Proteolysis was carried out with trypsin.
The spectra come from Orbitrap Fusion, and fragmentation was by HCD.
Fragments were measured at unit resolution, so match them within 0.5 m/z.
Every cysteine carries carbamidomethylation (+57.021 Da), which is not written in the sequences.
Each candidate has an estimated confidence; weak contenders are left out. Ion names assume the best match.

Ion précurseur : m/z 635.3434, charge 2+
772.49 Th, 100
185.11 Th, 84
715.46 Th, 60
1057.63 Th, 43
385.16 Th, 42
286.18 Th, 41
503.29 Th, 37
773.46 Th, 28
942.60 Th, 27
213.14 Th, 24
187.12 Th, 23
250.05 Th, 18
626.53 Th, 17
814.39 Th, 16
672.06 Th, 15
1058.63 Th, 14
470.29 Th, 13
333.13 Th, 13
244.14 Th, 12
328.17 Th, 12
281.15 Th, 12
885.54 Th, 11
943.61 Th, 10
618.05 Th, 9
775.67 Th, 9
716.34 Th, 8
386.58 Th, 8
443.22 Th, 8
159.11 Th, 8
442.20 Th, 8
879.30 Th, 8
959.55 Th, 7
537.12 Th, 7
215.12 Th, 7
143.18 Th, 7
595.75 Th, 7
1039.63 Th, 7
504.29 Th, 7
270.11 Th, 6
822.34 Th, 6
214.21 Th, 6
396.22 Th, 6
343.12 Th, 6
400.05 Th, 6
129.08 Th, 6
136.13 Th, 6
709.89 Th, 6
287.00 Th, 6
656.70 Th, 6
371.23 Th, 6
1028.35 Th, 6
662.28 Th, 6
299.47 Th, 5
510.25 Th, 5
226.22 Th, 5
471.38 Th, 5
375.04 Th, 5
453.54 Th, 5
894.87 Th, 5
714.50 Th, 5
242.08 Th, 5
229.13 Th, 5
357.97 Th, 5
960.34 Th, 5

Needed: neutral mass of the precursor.
Mass (neutral) 1268.672 Da, computed as (m/z − 1.00728) × 2.

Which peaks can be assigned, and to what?
333.13: y3 +SAR, 503.29: y5 +GI, 715.46: y7 +PD, 772.49: y8 +G, 386.58: y8^2, 885.54: y9 +L, 443.22: y9^2, 942.60: y10 +G, 1057.63: y11 +D, 213.14: b2 +VI, 328.17: b3 +D, 385.16: b4 +G, 229.13: y2-NH3, 1039.63: y11-H2O, 185.11: a2, 470.29: a5, 626.53: parent-H2O^2, 504.29: y5 iso1, 716.34: y7 iso1, 773.46: y8 iso1, 943.61: y10 iso1, 1058.63: y11 iso1

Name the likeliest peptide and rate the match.
VIDGLGPDGISAR (almost certain, 99%)

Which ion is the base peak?
The ion observed at m/z 772.49 is y8. It represents the last 8 residues (GPDGISAR), charge 1+.